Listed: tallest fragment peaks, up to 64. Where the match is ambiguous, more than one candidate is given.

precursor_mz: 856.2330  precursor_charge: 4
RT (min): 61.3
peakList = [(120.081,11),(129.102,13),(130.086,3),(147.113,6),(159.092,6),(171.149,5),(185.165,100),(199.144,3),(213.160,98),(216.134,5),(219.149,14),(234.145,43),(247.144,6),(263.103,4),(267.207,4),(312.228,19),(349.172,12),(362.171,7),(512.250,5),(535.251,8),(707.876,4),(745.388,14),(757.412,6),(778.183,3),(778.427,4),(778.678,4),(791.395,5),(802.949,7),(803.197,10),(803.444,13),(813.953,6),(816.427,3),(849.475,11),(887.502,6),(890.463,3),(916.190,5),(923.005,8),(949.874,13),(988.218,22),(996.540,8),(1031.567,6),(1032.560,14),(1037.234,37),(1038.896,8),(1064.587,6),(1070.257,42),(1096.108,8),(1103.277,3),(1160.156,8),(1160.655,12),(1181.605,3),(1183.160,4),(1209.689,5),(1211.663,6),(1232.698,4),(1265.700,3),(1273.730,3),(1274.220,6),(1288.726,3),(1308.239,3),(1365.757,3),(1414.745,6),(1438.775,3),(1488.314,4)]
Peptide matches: {"LVVFDTSLQVKKAFFALVTNGVRAAPLWDSK picked at isotope +1": "probable, 85%", "something else": "outside chance, 15%"}
Backbone bonds with an ion: 21 of 30 | Source protein: 5'-AMP-activated protein kinase subunit gamma-1 (PRKAG1, P54619) | Species: Homo sapiens | Neutral mass: 3420.903 Da (M+1 peak) | Order not fixed by the main ion series: S7-Q9, K12-A13, T19-A24, P26-L27
Annotation:
185.165 a2
213.160 b2
234.145 y2
1070.257 y29+++
1037.234 y28+++
988.218 y27+++
312.228 b3
745.388 y6
219.149 internal VF-CO
949.874 y26+++
129.102 y1-H2O
803.444 y29++++ 13C2
1160.655 y21++ 13C
349.172 y3
120.081 imm(F)
849.475 y16++
803.197 y29++++ 13C
1096.108 y20++
996.540 y18++
923.005 y17++
1160.156 y21++
535.251 y4
362.171 internal VFD
802.949 y29++++
147.113 y1
247.144 internal VF
757.412 y14++
813.953 y15++
1414.745 y13
159.092 imm(W)
171.149 internal VV-CO
216.134 y2-H2O
916.190 y25+++
1209.689 y22++
512.250 internal PLWD
707.876 y13++
778.678 y28++++ 13C2
778.427 y28++++ 13C
263.103 internal FD
199.144 internal VV
130.086 y1-NH3
1103.277 y30+++
778.183 y28++++
816.427 y7

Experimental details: The sample analysed here came from Homo sapiens. Digested with trypsin. The experiment used HCD for fragmentation.